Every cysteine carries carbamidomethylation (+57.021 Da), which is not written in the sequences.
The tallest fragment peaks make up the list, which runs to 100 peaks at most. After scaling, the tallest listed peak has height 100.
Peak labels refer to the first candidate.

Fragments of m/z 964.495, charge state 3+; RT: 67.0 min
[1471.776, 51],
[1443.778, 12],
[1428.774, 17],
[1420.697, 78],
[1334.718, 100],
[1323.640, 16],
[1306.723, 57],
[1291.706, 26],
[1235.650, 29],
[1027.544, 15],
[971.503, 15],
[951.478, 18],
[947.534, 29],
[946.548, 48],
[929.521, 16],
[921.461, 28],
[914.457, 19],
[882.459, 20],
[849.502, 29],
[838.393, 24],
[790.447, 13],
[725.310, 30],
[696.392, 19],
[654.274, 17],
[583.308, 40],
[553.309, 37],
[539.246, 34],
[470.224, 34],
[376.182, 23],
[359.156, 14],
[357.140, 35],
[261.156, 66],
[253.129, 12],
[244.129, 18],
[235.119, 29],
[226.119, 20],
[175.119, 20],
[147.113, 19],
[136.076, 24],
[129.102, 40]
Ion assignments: 129.10 [y1-H2O]; 136.08 [imm Y]; 147.11 [y1]; 235.12 [internal-HP]; 244.13 [y2-NH3]; 261.16 [y2]; 357.14 [internal-PSGD]; 359.16 [y3-NH3]; 376.18 [y3]; 470.22 [internal-PSGDI]; 539.25 [y4]; 583.31 [internal-PSGDII]; 654.27 [y5]; 725.31 [y6]; 838.39 [y7]; 914.46 [b18++]; 951.48 [y8]; 1027.54 [b20++]; 1235.65 [b12]; 1306.72 [a13]; 1323.64 [y12]; 1334.72 [b13]; 1420.70 [y13]; 1443.78 [a14]; 1471.78 [b14]
Assignment: [+43.0058]-SPGQLQRPTGVAVHPSGDIIIADYDNK [0.99]
Mods: carbamylation on the N-terminus
Formula: C125H199N37O42
Calculated mass: 2890.4573 Da
Intensity explained: 71%
Backbone bonds with an ion: 13 of 26
Organism: Homo sapiens
Neutral mass: 2890.463 Da
Order taken from the database: S1-A12, S16-D18

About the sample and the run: Biological source: Homo sapiens. Recorded for this sample: clinical group: histologically normal; time: fetal; material: brain; extract: basic reversed-phase peptide fractionation; method: basic reversed-phase fractionation, LTQ Orbitrap Elite; fraction: 08. Digestion of the proteins employed trypsin. The technique used to fragment the peptides was HCD.